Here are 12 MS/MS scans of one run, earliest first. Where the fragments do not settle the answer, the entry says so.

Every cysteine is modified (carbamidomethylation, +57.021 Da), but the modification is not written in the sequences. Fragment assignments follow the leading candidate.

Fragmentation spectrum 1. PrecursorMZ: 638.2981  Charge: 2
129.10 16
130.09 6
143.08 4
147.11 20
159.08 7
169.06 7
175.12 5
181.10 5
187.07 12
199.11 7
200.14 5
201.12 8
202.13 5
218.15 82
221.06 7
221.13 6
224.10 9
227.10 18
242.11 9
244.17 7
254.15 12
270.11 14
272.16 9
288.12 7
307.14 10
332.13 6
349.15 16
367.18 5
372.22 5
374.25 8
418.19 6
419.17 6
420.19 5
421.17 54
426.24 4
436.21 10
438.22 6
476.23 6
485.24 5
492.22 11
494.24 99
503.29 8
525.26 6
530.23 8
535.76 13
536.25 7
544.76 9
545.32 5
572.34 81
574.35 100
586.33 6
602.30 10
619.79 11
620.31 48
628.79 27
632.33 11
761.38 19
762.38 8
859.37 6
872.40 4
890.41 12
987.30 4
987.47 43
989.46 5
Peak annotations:
y1+ +K	147.11
y3+ +AR	374.25
y4+ +E	503.29
y5+ +E	632.33
y6+ +E	761.38
y7+ +E	890.41
y8+ +P	987.47
y8++	494.24
y9++ +T	544.76
b2+ +EG	187.07
b3+ +T	288.12
y1-H2O+	129.10
y1-NH3+	130.09
y7-H2O+	872.40
y8-H2O++	485.24
y9-H2O++	535.76
y9-NH3++	536.25
b2-H2O+	169.06
b3-H2O+	270.11
a2+	159.08
precursor-H2O++	628.79
Match: EGTPEEEEARK with an M+1 precursor
Conf.: confident, 98%
Elemental formula: C51H83N15O23
Monoisotopic mass: 1273.5786 Da
Bonds covered: 8 of 10
Measured neutral mass: 1274.582 Da (M+1 peak)

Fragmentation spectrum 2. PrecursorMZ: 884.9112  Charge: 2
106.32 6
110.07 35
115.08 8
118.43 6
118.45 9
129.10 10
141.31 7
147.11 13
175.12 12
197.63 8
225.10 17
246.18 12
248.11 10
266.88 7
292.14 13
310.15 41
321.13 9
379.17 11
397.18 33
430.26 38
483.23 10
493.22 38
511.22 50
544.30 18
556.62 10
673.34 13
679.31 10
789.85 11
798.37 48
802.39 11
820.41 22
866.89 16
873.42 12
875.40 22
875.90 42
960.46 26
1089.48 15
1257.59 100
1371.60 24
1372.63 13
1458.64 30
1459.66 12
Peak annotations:
y1+ +K	147.11
y2+ +V	246.18
y4+ +PS	430.26
y5+ +N	544.30
y6+ +E	673.34
y7+ +E	802.39
y8+ +A	873.42
y9+ +S	960.46
y12+ +PAE	1257.59
y15++ +HSN	798.37
b3+ +ATH	310.15
b4+ +S	397.18
b5+ +N	511.22
b7+ +PA	679.31
y1-H2O+	129.10
y15-NH3++	789.85
b3-H2O+	292.14
b4-H2O+	379.17
b5-H2O+	493.22
a5+	483.23
precursor-H2O++	875.40
precursor-NH3++	875.90
int HS	225.10
immonium H	110.07
Match: ATHSNPAESAEENPSVK with an M+1 precursor
Conf.: confident, 99%
Elemental formula: C72H114N22O30
Monoisotopic mass: 1766.8071 Da
Bonds covered: 13 of 16
Protein match: RNA helicase (AXG93_4343s1000, A0A176VW14)
Measured neutral mass: 1767.808 Da (M+1 peak)

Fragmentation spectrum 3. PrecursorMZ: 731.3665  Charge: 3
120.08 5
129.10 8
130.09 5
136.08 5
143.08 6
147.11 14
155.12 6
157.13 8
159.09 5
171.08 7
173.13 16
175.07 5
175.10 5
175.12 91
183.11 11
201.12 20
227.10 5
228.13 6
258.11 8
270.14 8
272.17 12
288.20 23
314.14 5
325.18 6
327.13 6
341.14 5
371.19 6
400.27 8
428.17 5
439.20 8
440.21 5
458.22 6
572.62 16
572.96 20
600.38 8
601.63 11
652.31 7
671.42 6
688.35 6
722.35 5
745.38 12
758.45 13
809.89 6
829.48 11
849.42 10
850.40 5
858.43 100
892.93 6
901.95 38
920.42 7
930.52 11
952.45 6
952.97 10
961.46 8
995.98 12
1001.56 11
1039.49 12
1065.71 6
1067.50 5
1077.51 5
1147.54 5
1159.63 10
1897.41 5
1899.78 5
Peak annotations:
y1+ +R	175.12
y2+ +P	272.17
y3+ +K	400.27
y5+ +SL	600.38
y6+ +A	671.42
y7+ +S	758.45
y8+ +A	829.48
y9+ +T	930.52
y10+ +A	1001.56
y12+ +SA	1159.63
y14++ +SE	688.35
y15++ +N	745.38
y16++ +E	809.89
y17++ +P	858.43
y18++ +S	901.95
y19++ +T	952.45
y20++ +S	995.98
y21++ +S	1039.49
b2+ +LS	201.12
y17-H2O++	849.42
y18-H2O++	892.93
b2-H2O+	183.11
b3-H2O+	270.14
b4-H2O+	371.19
b5-H2O+	458.22
a2+	173.13
int AA	143.08
int SS	175.07
int PE	227.10
int PEN	341.14
int SPEN	428.17
Match: LSSTSPENSESAATASASLKPR with an M+1 precursor
Conf.: confident, 99%
Elemental formula: C89H151N27O37
Monoisotopic mass: 2190.0764 Da
Bonds covered: 18 of 21
Measured neutral mass: 2191.078 Da (M+1 peak)

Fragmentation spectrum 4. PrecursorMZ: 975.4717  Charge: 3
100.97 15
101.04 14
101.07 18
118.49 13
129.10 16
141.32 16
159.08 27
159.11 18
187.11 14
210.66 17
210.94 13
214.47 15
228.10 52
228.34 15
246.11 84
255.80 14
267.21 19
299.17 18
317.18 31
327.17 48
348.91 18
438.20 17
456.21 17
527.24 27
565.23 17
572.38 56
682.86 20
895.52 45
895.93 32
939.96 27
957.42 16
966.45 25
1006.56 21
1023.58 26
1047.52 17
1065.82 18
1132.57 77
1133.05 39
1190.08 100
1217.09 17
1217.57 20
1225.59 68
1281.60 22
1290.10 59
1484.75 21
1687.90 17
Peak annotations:
y5+	572.38
y8+ +PPE	895.52
y9+ +Q	1023.58
y14+	1484.75
y18++	939.96
y22++	1132.57
y23++ +N(deam)	1190.08
y24++ +A	1225.59
y25++ +E	1290.10
b2+ +TG	159.08
b3+ +S	246.11
y1-H2O+	129.10
y9-NH3+	1006.56
y24-NH3++	1217.09
y25-NH3++	1281.60
b3-H2O+	228.10
b4-H2O+	327.17
b5-H2O+	456.21
b6-H2O+	527.24
int SV-CO	159.11
int SV	187.11
int DQPP	438.20
immonium Q	101.07
Match: TGSVEAN(deam)GNVDTGHVGTSTDQPPEPSIKK with an M+1 precursor
Conf.: likely, 75%
Alternatives: TGSVEANGN(deam)VDTGHVGTSTDQPPEPSIKK with an M+1 precursor, unlikely, 15%
Protein match: Uncharacterized protein (AXG93_4324s1200, A0A176W164)
Measured neutral mass: 2923.393 Da (M+1 peak)

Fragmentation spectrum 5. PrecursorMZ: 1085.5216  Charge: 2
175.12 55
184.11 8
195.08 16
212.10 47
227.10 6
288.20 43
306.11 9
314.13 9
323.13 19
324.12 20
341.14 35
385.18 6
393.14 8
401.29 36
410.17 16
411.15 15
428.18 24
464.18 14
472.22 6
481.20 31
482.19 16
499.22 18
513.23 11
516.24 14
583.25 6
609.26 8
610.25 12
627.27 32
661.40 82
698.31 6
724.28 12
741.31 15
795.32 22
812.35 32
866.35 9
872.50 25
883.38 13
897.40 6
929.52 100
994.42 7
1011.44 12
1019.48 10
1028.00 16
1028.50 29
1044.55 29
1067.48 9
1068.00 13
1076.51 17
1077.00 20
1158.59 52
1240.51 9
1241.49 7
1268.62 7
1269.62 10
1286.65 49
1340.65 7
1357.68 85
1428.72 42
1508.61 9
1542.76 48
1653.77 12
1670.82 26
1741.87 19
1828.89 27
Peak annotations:
y1+ +R	175.12
y2+ +L	288.20
y3+ +L	401.29
y5+ +PY	661.40
y7+ +PN	872.50
y8+ +G	929.52
y9+ +D	1044.55
y10+ +N	1158.59
y11+ +Q	1286.65
y12+ +A	1357.68
y13+ +A	1428.72
y14+ +N	1542.76
y15+ +Q	1670.82
y16+ +A	1741.87
y17+ +S	1828.89
y19++ +PE	1028.00
b2+ +NP	212.10
b3+ +E	341.14
b4+ +S	428.18
b5+ +A	499.22
b6+ +Q	627.27
b7+ +N	741.31
b8+ +A	812.35
b9+ +A	883.38
b10+ +Q	1011.44
b12+ +ND	1240.51
b15+ +GPN	1508.61
y11-NH3+	1269.62
y12-NH3+	1340.65
y15-NH3+	1653.77
y19-NH3++	1019.48
b2-NH3+	195.08
b3-H2O+	323.13
b3-NH3+	324.12
b4-H2O+	410.17
b4-NH3+	411.15
b5-H2O+	481.20
b5-NH3+	482.19
b6-H2O+	609.26
b6-NH3+	610.25
b7-NH3+	724.28
b8-NH3+	795.32
b9-NH3+	866.35
b10-NH3+	994.42
a2+	184.11
precursor-NH3++	1076.51
int PE	227.10
int PES	314.13
int PNPY	472.22
int PESAQ	513.23
y19++ isotope	1028.50
Match: NPESAQNAAQNDGPNPYLLR with an M+1 precursor
Conf.: confident, 99%
Elemental formula: C91H141N29O33
Monoisotopic mass: 2168.0247 Da
Bonds covered: 17 of 19
Measured neutral mass: 2169.029 Da (M+1 peak)

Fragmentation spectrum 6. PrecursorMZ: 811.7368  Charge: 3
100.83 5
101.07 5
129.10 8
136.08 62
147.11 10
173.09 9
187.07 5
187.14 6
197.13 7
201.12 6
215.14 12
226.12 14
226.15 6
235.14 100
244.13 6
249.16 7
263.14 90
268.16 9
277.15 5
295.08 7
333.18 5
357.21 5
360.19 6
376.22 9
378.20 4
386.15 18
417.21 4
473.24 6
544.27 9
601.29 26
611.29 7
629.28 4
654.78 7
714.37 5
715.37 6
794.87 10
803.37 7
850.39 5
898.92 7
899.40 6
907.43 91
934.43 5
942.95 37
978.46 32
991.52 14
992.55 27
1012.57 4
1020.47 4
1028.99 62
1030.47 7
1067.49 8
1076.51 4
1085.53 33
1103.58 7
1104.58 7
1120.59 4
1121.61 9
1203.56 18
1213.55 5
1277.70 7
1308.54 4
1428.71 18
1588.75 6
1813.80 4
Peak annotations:
y1+ +K	147.11
y3+ +GE	333.18
y5+ +PN	544.27
y6+ +G	601.29
y7+ +L	714.37
y11+	1203.56
y13+ +PK	1428.71
y14+ +C	1588.75
y14++	794.87
y16++ +PQ	907.43
y17++ +A	942.95
y18++ +A	978.46
y19++ +T	1028.99
y20++ +I	1085.53
b2+ +VY	263.14
b3+ +I	376.22
y1-H2O+	129.10
y15-NH3++	850.39
y17-NH3++	934.43
y19-NH3++	1020.47
a2+	235.14
int TA	173.09
int GE	187.07
int IT-CO	187.14
int IT-H2O	197.13
int IT	215.14
int PQ	226.12
int PK	226.15
int TAA	244.13
int YI-CO	249.16
int LGP	268.16
int YI	277.15
int ITAA	357.21
int YIT-H2O	360.19
int YIT	378.20
int PQC	386.15
immonium Q	101.07
immonium Y	136.08
Match: VYITAAPQCPKPDNYLGPNGEK with an M+1 precursor
Conf.: confident, 99%
Elemental formula: C108H166N28O34S
Monoisotopic mass: 2431.1842 Da
Bonds covered: 13 of 21
Measured neutral mass: 2432.189 Da (M+1 peak)

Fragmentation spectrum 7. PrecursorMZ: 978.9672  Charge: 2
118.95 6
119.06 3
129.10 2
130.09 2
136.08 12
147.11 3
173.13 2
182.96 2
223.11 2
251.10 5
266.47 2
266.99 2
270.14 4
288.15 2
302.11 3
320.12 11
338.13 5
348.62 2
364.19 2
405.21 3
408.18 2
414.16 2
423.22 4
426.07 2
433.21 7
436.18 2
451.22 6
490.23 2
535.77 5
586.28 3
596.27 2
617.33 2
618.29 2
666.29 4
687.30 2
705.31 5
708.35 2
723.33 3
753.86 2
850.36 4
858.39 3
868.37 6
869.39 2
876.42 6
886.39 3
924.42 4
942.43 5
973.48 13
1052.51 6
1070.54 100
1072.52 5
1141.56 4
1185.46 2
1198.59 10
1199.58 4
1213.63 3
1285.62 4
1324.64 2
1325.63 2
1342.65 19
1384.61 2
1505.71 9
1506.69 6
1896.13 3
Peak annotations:
y1+ +K	147.11
y6+	666.29
y8+ +PL	876.42
y9+ +P	973.48
y10+ +P	1070.54
y10++	535.77
y11+ +A	1141.56
y12+ +G	1198.59
y13+ +S	1285.62
y14+ +G	1342.65
y15+ +Y	1505.71
b2+ +YS	251.10
b3+ +S	338.13
b4+ +L	451.22
b9+	886.39
y1-H2O+	129.10
y1-NH3+	130.09
y10-H2O+	1052.51
y14-H2O+	1324.64
y14-NH3+	1325.63
b3-H2O+	320.12
b4-H2O+	433.21
b5-H2O+	596.27
b9-H2O+	868.37
a2+	223.11
a4+	423.22
int SSL-H2O	270.14
int SSL	288.15
int SLY	364.19
immonium Y	136.08
Match: YSSLYGSGAPPPLSSESEK with an M+1 precursor
Conf.: confident, 99%
Elemental formula: C86H130N20O32
Monoisotopic mass: 1954.9160 Da
Bonds covered: 12 of 18
Measured neutral mass: 1955.920 Da (M+1 peak)

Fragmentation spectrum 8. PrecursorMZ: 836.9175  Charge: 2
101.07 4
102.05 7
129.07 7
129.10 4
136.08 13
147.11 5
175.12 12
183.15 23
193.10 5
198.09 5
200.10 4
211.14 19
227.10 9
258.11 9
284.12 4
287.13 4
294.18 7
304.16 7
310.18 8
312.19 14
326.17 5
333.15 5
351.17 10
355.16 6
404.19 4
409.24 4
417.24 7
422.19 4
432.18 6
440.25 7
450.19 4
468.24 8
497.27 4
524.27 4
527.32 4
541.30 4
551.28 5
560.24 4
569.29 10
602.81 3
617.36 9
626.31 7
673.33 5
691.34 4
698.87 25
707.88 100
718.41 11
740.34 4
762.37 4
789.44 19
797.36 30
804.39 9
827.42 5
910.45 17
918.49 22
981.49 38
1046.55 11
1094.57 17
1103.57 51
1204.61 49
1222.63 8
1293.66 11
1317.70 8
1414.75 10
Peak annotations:
y1+ +K	147.11
y2+ +Y	310.18
y3+ +V	409.24
y4+ +D	524.27
y6+ +TD	740.34
y7+ +G	797.36
y8+ +I	910.45
y9+ +A	981.49
y10+ +I	1094.57
y11+ +Q	1222.63
y12+ +A	1293.66
b5+	450.19
b7+ +QI	691.34
b8+ +A	762.37
y1-H2O+	129.10
y11-H2O+	1204.61
y11-H2O++	602.81
b3-H2O+	198.09
b5-H2O+	432.18
b6-H2O+	560.24
b7-H2O+	673.33
immonium Q	101.07
immonium Y	136.08
Match: GTGYAQIAIGTDDVYK with an M+1 precursor
Conf.: confident, 99%
Elemental formula: C74H114N18O26
Monoisotopic mass: 1670.8152 Da
Bonds covered: 11 of 15
Protein match: Lactoylglutathione lyase (AXG93_939s1370, A0A176VLZ5)
Measured neutral mass: 1671.820 Da (M+1 peak)

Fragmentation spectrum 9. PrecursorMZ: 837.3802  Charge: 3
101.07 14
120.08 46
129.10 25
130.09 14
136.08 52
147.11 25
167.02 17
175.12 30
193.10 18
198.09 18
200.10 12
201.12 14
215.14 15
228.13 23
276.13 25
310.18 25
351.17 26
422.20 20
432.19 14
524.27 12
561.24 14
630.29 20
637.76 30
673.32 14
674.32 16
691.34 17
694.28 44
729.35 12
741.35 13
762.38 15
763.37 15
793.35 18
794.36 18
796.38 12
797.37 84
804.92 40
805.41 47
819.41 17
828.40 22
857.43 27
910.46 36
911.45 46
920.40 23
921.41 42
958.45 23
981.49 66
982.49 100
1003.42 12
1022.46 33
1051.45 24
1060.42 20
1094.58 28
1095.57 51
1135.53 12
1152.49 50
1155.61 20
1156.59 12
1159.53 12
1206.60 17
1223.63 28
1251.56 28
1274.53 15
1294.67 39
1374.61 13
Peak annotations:
y1+ +R	175.12
y6+	694.28
y7+ +V	793.35
y9+ +GA	921.41
y10+ +T	1022.46
y11+ +I	1135.53
b10+	1003.42
b11+ +G	1060.42
b13+ +VD	1274.53
b13++	637.76
b16++ +VIT	794.36
y6-CH4SO+	630.29
y7-CH4SO+	729.35
y10-CH4SO+	958.45
immonium F	120.08
Match: AAHFSDDSTAGVDVITGAVGDM(ox)EAR with an M+2 precursor
Conf.: probable, 90%
Elemental formula: C103H162N30O41S
Monoisotopic mass: 2507.1234 Da
Bonds covered: 9 of 24
Measured neutral mass: 2509.119 Da (M+2 peak)

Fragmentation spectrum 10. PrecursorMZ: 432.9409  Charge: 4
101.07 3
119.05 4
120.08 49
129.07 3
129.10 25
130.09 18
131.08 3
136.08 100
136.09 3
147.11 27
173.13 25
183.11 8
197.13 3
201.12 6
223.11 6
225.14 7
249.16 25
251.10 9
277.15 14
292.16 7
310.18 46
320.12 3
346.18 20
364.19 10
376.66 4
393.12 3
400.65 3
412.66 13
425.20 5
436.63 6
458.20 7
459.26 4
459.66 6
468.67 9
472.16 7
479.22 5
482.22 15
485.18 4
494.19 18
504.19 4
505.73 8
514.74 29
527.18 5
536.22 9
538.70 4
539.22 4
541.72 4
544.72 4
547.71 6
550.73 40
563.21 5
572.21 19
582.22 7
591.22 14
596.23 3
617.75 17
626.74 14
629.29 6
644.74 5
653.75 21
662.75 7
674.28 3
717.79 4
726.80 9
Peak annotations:
y1+ +K	147.11
y2+ +Y	310.18
y3+ +D	425.20
y4+ +G	482.22
y5+ +F	629.29
y8++ +PGD(ca)	468.67
y9++ +A	504.19
y10++ +S	547.71
y11++ +S	591.22
y12++ +A	626.74
y14++ +SI	726.80
b2+ +LY	277.15
b3+ +S	364.19
y1-H2O+	129.10
y1-NH3+	130.09
y2-H2O+	292.16
y8-H2O++	459.66
y10-H2O++	538.70
y11-H2O++	582.22
y13-H2O++	674.28
y14-H2O++	717.79
b3-H2O+	346.18
b4-H2O+	459.26
a2+	249.16
int SI-CO	173.13
int SI-H2O	183.11
int SI	201.12
int YS-CO	223.11
int YS	251.10
int FGD	320.12
immonium F	120.08
immonium Y	136.08
Match: LYSIASSAPGDFGDYK + a calcium ion in place of two protons (+37.947 Da) (site open)
Conf.: probable, 90%
Protein match: Ferredoxin--NADP reductase, chloroplastic (AXG93_3612s1120, A0A176WBD1)
Measured neutral mass: 1727.734 Da

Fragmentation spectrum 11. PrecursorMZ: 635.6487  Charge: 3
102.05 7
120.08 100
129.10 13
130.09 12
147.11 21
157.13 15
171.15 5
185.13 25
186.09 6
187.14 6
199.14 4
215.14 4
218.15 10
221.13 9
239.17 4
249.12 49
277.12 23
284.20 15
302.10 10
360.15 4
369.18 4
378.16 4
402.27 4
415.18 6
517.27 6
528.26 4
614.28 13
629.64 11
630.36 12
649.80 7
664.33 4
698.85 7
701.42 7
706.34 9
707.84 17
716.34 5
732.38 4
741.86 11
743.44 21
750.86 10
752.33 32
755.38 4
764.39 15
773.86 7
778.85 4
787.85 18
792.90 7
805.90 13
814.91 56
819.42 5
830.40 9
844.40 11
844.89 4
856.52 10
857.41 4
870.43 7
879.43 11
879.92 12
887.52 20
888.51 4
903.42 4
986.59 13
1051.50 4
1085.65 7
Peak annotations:
y1+ +K	147.11
y2+ +A	218.15
y4+ +AL	402.27
y10+	1051.50
y12++ +YL	664.33
y13++ +S	707.84
y14++ +L	764.39
y15++ +T	814.91
y16++ +E	879.43
b2+ +FE	277.12
b3+ +T	378.16
y1-H2O+	129.10
y1-NH3+	130.09
y7-H2O+	752.33
y13-H2O++	698.85
y14-H2O++	755.38
y15-H2O++	805.90
y16-H2O++	870.43
b3-H2O+	360.15
a2+	249.12
precursor-H2O+++	629.64
int AL-CO	157.13
int AL	185.13
int TL-CO	187.14
int TL	215.14
immonium E	102.05
immonium F	120.08
Match: FETLSYLPALSQDALAK + a calcium ion in place of two protons (+37.947 Da) (site open)
Conf.: probable, 90%
Measured neutral mass: 1903.924 Da

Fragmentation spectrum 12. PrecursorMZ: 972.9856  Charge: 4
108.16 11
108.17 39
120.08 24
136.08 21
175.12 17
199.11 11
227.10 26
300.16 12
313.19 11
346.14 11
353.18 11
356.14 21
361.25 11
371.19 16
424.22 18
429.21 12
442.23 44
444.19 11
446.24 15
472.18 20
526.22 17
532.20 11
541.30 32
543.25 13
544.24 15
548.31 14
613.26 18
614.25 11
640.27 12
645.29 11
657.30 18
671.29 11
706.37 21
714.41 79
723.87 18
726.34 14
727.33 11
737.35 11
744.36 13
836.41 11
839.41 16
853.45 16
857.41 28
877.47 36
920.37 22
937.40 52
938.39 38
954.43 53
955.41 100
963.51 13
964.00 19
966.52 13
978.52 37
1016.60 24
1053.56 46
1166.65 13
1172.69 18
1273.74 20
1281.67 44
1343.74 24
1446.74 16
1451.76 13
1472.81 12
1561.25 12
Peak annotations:
y1+ +R	175.12
y6+	714.41
y7+ +Y	877.47
y8+ +T	978.52
y12+	1446.74
y12++	723.87
b3+ +EVA	300.16
b4+ +A	371.19
b5+ +A	442.23
b6+ +V	541.30
b4-H2O+	353.18
b5-H2O+	424.22
int VAAA	313.19
int EPE	356.14
immonium Y	136.08
Match: EVAAAVPEPEAAAAVIAEEEKDSYPEELTYPTELVR with an M+2 precursor
Conf.: probable, 90%
Elemental formula: C172H268N40O62
Monoisotopic mass: 3885.9048 Da
Bonds covered: 9 of 35
Protein match: Rho GDP-dissociation inhibitor 1 (MARPO_0021s0134, A0A2R6XDU2)
Measured neutral mass: 3887.913 Da (M+2 peak)

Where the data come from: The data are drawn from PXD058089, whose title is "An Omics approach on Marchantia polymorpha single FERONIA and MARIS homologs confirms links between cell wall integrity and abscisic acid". Source species: Marchantia polymorpha. Experimental condition: run type: fraction series; material: thallus with rhizoids; pooled conditions: Tak-1, Tak-2, Mpfer-1, Mpmri-1; extract: strong cation exchange fractionation; fraction: SCX fraction 5. Protease used: trypsin. Instrument = Q Exactive Plus; fragmentation = HCD.